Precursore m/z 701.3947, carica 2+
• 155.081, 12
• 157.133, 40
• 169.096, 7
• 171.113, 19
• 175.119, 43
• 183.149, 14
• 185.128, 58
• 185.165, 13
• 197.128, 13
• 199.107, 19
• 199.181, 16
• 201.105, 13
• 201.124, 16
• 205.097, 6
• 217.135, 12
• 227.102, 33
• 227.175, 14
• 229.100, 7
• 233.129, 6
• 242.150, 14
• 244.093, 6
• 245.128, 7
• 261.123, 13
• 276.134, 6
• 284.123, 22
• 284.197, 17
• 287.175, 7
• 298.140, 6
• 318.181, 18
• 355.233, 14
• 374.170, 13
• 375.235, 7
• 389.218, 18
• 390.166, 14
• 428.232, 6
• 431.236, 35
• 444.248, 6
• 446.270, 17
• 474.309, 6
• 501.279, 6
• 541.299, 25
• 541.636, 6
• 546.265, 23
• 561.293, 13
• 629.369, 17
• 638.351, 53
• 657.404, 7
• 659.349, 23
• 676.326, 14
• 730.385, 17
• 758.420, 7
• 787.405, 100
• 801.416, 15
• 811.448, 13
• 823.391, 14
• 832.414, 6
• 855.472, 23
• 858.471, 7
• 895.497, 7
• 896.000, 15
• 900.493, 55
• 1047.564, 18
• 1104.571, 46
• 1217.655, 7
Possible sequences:
- ALLGFLGAIDAQGR, probability 0.99
Mods: none
Elemental formula: C63H104N18O18
Calculated mass: 1400.7776 Da
Intensity explained: 51%
Cleavages seen: 10 of 13
Protein match: ATP-dependent helicase HrpB (hrpB, Q5LUT1)
Neutral mass: 1400.775 Da
Order taken from the database: A1-L2, A11-G13
Peak identities: 157.133: a2; 171.113: internal-LG; 175.119: y1; 185.128: b2; 199.181: internal-LL-28; 205.097: internal-GF; 227.175: internal-LL; 242.150: internal-LGA; 318.181: internal-LGF; 355.233: b4; 389.218: internal-FLGA; 431.236: y4; 546.265: y5; 659.349: y6; 730.385: y7; 787.405: y8; 900.493: y9; 1047.564: y10; 1104.571: y11; 1217.655: y12
Probable second peptide in the scan: LAVLQTVALDDLREEPGSAFDDALSR (4+), giving 284.197: b3; 375.235: y3; 446.270: y4; 676.326: y6; 823.391: y7

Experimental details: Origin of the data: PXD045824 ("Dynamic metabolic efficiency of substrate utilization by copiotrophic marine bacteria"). The study covers Alteromonas macleodii and Ruegeria pomeroyi DSS-3. Recorded for this sample: strain: DSS-3; material: cells; medium: acetate. Protease for the digest: trypsin. Data acquired on Orbitrap Fusion.